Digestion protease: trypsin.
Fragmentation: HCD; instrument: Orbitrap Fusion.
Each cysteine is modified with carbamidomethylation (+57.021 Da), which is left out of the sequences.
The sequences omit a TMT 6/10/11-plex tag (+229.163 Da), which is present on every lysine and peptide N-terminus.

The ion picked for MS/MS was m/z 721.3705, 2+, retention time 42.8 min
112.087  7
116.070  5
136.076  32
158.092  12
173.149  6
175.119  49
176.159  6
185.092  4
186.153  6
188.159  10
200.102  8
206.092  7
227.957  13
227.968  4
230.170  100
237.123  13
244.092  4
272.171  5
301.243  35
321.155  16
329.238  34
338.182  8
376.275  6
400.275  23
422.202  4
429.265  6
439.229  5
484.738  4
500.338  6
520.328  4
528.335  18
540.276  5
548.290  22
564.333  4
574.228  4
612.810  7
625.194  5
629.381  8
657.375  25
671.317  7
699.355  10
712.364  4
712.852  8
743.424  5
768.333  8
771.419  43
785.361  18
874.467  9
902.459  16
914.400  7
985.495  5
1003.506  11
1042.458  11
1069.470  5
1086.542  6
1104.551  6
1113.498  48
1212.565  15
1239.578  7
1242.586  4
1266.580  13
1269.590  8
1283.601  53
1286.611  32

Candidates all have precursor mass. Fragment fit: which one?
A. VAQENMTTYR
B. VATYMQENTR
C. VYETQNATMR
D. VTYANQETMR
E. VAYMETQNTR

Option A: VAQENMTTYR. Ion types: b and y; matched: 17 for A, 5 for B, 3 for C, 3 for D and 5 for E.

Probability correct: 0.99
Ion assignments: 112.087 is imm. R-NH3; 136.076 is imm. Y; 158.092 is y1-NH3; 175.119 is y1; 200.102 is internal AQ; 230.170 is tag ion; 244.092 is internal EN; 301.243 is a1; 321.155 is y2-NH3; 329.238 is b1; 338.182 is y2; 400.275 is b2; 422.202 is y3-NH3; 439.229 is y3; 500.338 is a3; 528.335 is b3; 540.276 is y4; 629.381 is a4; 657.375 is b4; 671.317 is y5; 712.364 is p-H2O^2; 712.852 is p-NH3^2; 743.424 is a5; 768.333 is y6-NH3; 771.419 is b5; 785.361 is y6; 874.467 is a6; 902.459 is b6; 914.400 is y7; 985.495 is b7-H2O; 1003.506 is b7; 1042.458 is y8; 1086.542 is b8-H2O; 1104.551 is b8; 1113.498 is y9